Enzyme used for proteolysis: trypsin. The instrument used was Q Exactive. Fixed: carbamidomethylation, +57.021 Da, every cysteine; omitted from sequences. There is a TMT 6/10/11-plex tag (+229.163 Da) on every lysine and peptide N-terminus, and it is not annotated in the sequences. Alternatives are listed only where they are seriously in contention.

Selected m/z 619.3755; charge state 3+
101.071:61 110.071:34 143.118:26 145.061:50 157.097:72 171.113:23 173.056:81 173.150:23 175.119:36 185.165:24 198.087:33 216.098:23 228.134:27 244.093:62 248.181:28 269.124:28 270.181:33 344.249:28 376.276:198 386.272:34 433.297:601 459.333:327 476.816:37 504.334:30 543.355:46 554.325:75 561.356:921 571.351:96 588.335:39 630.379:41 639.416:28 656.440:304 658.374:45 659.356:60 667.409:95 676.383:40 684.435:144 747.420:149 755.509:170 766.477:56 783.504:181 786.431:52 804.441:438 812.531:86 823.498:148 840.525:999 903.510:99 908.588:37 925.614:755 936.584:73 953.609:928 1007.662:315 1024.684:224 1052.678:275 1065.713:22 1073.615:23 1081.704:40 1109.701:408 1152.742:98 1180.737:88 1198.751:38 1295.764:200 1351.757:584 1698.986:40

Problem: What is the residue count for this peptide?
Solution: It contains 15 residues.

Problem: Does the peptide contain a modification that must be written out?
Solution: Yes. Modification list: deamidation on N11.

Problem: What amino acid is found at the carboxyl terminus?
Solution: Lysine, K.

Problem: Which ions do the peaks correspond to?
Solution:
  101.071 Imm-Q
  143.118 int(GL-CO)
  145.061 int(N[+0.9840]G-CO)
  157.097 int(VG)
  171.113 int(GL)
  173.056 int(N[+0.9840]G)
  228.134 int(VGA)
  244.093 int(GAN[+0.9840])
  270.181 int(IVG)
  376.276 y1
  386.272 b1
  433.297 y2
  504.334 y3
  543.355 a3
  554.325 b3-NH3
  561.356 y4
  571.351 b3
  656.440 a4
  659.356 y5-NH3
  667.409 b4-NH3
  676.383 y5
  684.435 b4
  747.420 y6
  755.509 a5
  766.477 b5-NH3
  783.504 b5
  804.441 y7
  812.531 a6
  823.498 b6-NH3
  840.525 b6
  903.510 y8
  925.614 a7
  936.584 b7-NH3
  953.609 b7
  1024.684 a8
  1052.678 b8
  1073.615 y10
  1081.704 a9
  1109.701 b9
  1152.742 a10
  1180.737 b10
  1295.764 b11

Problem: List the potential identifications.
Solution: RGQIVGLVGAN[+0.9840]GAGK - 99%

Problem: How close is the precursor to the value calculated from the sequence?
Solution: Compared with the calculated m/z (619.3755), the error amounts to +0.1 ppm.